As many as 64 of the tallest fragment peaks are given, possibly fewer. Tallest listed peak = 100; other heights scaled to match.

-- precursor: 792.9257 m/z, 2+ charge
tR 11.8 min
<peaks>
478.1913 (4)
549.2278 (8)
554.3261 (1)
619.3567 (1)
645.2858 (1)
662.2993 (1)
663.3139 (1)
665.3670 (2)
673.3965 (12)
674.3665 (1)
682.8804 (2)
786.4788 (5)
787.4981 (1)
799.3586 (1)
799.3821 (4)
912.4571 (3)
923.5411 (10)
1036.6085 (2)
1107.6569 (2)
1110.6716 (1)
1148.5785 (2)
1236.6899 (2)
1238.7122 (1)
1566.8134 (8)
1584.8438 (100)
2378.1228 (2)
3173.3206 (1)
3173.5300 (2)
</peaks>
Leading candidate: (+57.02)-YQEALHLGSQLLR
Conf.: good, 85%
PTMs: carbamidomethylation on the N-terminus; Chemical formula: C70H113N21O21; Theoretical neutral mass: 1583.8420 Da; Precursor error: -3.2 ppm; Matched intensity: 87%; Cleavages seen: 7 of 12; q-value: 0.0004; Protein: 26S proteasome non-ATPase regulatory subunit 11 (Psmd11, Q8BG32); Location: 143-155
Ion assignments:
* 478.1913 = b3
* 549.2278 = b4
* 554.3261 = y10++
* 645.2858 = b5-NH3
* 662.2993 = b5
* 673.3965 = y6
* 674.3665 = y12-NH3++
* 682.8804 = y12++
* 786.4788 = y7
* 799.3821 = b6
* 912.4571 = b7
* 923.5411 = y8
* 1036.6085 = y9
* 1107.6569 = y10
* 1236.6899 = y11
* 1584.8438 = precursor

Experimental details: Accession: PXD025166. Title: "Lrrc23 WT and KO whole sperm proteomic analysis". The material is from Mus musculus. The sample: material: sperm; genotype: wild type; extract: urea lysate, trypsin digest. Proteins were digested with trypsin. These spectra were measured on timsTOF Pro.